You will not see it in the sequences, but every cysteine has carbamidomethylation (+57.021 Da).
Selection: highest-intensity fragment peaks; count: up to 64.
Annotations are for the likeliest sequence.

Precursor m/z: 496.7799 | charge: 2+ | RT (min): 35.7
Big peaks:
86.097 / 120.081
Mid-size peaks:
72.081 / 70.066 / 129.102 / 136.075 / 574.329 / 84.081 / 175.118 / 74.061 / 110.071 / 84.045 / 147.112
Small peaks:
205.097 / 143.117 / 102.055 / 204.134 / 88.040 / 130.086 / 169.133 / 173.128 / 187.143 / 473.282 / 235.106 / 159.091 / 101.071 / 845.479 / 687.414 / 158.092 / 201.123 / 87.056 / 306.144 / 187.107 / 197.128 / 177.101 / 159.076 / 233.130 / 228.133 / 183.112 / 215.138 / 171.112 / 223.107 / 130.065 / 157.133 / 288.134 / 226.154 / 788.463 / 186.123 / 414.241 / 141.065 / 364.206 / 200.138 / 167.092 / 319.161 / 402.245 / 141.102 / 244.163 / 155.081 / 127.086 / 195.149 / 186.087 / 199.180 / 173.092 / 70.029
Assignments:
* 86.097 = imm(L/I)
* 120.081 = imm(F)
* 574.329 = y5
* 175.118 = y1
* 74.061 = imm(T)
* 205.097 = b2
* 473.282 = y4
* 845.479 = y8
* 687.414 = y6
* 158.092 = y1-NH3
* 87.056 = imm(N)
* 306.144 = b3
* 177.101 = a2
* 288.134 = b3-H2O
* 788.463 = y7
* 414.241 = y8-H2O 2+
* 402.245 = y3
Match: FGTLTANIR
Assignment confidence: 0.99
Lower-ranked matches: none
Chemical formula: C44H73N13O13 | Error: +0.2 ppm | Taxon: Phaeodactylum tricornutum | Observed mass: 991.545 Da

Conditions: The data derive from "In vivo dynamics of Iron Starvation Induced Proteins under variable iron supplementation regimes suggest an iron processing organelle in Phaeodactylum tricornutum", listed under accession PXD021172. organism=Phaeodactylum tricornutum. Experimental condition: material: cells. Enzymatic digestion was performed using trypsin. Analysis was carried out on Q Exactive Plus.